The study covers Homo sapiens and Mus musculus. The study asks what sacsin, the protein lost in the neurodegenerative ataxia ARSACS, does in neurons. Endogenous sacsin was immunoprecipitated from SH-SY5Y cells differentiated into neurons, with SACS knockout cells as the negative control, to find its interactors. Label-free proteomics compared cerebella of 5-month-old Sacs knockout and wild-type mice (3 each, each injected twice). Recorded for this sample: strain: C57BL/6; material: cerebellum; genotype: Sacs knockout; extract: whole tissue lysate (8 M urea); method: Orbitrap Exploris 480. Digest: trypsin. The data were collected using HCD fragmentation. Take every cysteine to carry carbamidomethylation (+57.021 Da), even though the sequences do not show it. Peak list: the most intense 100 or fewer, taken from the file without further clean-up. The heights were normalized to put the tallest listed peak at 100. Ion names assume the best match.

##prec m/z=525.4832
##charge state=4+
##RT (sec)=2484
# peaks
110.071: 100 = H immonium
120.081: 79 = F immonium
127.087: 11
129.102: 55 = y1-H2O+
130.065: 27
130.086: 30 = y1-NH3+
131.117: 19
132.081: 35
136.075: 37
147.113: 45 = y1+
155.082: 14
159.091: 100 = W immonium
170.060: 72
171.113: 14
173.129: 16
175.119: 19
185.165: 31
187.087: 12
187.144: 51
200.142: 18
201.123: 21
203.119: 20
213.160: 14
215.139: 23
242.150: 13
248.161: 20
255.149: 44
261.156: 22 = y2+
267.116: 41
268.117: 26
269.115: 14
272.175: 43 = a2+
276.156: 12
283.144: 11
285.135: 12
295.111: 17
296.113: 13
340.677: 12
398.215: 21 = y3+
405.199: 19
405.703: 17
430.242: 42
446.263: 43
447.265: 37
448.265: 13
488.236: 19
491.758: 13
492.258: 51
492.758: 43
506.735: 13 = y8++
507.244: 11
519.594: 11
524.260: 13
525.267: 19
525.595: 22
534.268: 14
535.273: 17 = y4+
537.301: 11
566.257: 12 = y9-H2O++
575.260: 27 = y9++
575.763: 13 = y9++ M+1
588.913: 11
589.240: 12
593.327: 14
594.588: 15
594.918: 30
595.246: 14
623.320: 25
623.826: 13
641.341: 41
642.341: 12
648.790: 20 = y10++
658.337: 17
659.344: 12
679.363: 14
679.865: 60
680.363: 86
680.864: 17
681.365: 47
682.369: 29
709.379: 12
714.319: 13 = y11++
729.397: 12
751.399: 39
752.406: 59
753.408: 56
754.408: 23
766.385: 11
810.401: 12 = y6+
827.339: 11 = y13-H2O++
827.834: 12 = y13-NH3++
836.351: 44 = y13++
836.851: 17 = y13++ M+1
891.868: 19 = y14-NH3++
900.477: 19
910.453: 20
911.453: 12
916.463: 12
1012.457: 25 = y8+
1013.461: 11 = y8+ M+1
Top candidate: WLQDEMFHSDFQHHNK [almost certain, 99%]
Mods: none
Calculated monoisotopic mass: 2097.9115 Da
Mass error: -3.7 ppm
Bond coverage: 10 of 15
Neutral mass: 2097.904 Da